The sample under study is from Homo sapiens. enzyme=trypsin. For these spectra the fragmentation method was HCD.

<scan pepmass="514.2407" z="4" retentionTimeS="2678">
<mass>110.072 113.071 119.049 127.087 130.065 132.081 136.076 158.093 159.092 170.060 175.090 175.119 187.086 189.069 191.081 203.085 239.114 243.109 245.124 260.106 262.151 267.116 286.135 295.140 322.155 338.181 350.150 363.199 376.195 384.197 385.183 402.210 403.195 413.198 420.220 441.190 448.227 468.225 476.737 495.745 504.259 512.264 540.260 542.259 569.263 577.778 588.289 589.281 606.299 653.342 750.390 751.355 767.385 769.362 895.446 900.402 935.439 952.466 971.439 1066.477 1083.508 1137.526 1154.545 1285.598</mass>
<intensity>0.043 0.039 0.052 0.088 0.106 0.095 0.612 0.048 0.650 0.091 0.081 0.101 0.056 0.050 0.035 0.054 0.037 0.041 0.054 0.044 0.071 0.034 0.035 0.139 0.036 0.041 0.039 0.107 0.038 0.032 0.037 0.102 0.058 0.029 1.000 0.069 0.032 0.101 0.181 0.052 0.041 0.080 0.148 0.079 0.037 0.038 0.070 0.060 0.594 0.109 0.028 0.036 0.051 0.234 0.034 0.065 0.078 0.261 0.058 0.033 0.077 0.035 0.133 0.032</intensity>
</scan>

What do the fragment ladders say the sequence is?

The 4+ precursor at m/z 514.2407 corresponds to a neutral mass of 2052.934 Da.

y ladder, starting at 19.018 for water plus a proton, read from the C-terminus:
y1 175.119: +156.101 = R
y2 262.151: +87.032 = S
y3 363.199: +101.048 = T
y4 420.220: +57.021 = G
y5 606.299: +186.079 = W
y6 769.362: +163.063 = Y
y7 900.402: +131.040 = M
y8 971.439: +71.037 = A
The whole peptide (MH+) lies 1082.50 above the last y ion, matching a gap, left open

The b-ion series, read from the N-terminus, with a start of 1.007 (one proton):
b2 203.085: +202.078 = maybe A + M, or D + S, or T + T; order not shown
b4 441.190: +238.105 = maybe H + T; order not shown
b5 540.260: +99.070 = V
b6 653.342: +113.082 = L/I
b7 767.385: +114.043 = N
b8 895.446: +128.061 = Q
b9 952.466: +57.020 = G
b10 1083.508: +131.042 = M
b11 1154.545: +71.037 = A

Together the steps give {202.078}{238.105}VLNQGMAMYWGTSR, with each open stretch written as its mass. Leu and Ile weigh the same, so both are written L.

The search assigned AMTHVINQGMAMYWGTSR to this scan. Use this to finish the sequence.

Gap 202.078 -> AM (202.078)
Gap 238.105 -> TH (238.107)
Peptide mass: 2052.933 Da (calculated).

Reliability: 99%
Interpreted peaks:
175.119: y1
262.151: y2
363.199: y3
420.220: y4
606.299: y5
769.362: y6
385.183: y6 2+
900.402: y7
971.439: y8
203.085: b2
441.190: b4
540.260: b5
653.342: b6
767.385: b7
384.197: b7 2+
895.446: b8
448.227: b8 2+
952.466: b9
476.737: b9 2+
1083.508: b10
542.259: b10 2+
1154.545: b11
577.778: b11 2+
158.093: y1-NH3
245.124: y2-NH3
402.210: y4-H2O
403.195: y4-NH3
588.289: y5-H2O
295.140: y5-NH3 2+
751.355: y6-H2O
935.439: b9-NH3
468.225: b9-NH3 2+
1066.477: b10-NH3
1137.526: b11-NH3
569.263: b11-NH3 2+
175.090: a2
413.198: a4
512.264: a5
189.069: int. GM
239.114: int. TH
243.109: int. NQ
260.106: int. GMA
322.155: int. YW-CO
338.181: int. THV
350.150: int. YW
110.072: imm(H)
136.076: imm(Y)
159.092: imm(W)